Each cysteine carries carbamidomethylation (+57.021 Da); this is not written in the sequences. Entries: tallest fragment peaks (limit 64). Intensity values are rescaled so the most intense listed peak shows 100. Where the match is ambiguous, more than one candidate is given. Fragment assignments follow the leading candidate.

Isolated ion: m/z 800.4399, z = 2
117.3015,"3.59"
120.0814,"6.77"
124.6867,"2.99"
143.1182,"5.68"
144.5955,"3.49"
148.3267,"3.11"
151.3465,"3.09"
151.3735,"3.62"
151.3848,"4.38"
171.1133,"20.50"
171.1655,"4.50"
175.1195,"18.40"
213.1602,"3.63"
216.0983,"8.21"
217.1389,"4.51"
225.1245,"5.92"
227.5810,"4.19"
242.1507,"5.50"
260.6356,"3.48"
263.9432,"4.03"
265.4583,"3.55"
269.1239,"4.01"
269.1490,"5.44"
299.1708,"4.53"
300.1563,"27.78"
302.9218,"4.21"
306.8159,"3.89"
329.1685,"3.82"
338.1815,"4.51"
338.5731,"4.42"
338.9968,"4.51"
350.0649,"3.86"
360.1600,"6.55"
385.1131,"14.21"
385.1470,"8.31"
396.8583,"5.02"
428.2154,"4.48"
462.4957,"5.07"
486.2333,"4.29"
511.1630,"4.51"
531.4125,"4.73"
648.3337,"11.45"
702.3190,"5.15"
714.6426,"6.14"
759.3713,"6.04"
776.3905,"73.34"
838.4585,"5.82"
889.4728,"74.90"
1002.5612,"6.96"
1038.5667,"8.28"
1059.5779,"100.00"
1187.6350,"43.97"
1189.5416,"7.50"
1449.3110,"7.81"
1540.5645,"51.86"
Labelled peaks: 175.1195 [y1], 648.3337 [y6], 776.3905 [y8], 889.4728 [y9], 1002.5612 [y10], 1059.5779 [y11], 1187.6350 [y12], 171.1133 [b2], 300.1563 [b3], 759.3713 [y8-NH3], 143.1182 [a2], 216.0983 [internal GAS], 242.1507 [internal LQ], 299.1708 [internal LQG], 428.2154 [internal ELQG]
Match: VAELQGILGASATVDR
Estimated confidence: 0.99
Could also be: n/a
Calculated mass: 1598.8628 Da | Precursor mass error: +1.5 ppm | Bond coverage: 9 of 15 | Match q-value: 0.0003 | Observed mass: 1598.865 Da

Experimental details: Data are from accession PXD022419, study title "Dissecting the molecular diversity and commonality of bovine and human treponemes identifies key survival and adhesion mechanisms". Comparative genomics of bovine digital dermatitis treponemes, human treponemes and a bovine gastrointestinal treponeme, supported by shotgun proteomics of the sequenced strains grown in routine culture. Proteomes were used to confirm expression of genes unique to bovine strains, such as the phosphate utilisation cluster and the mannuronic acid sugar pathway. Experimental condition: organism: Treponema phagedenis; material: cell pellet. Protein digestion was performed with trypsin. Recorded on Q Exactive.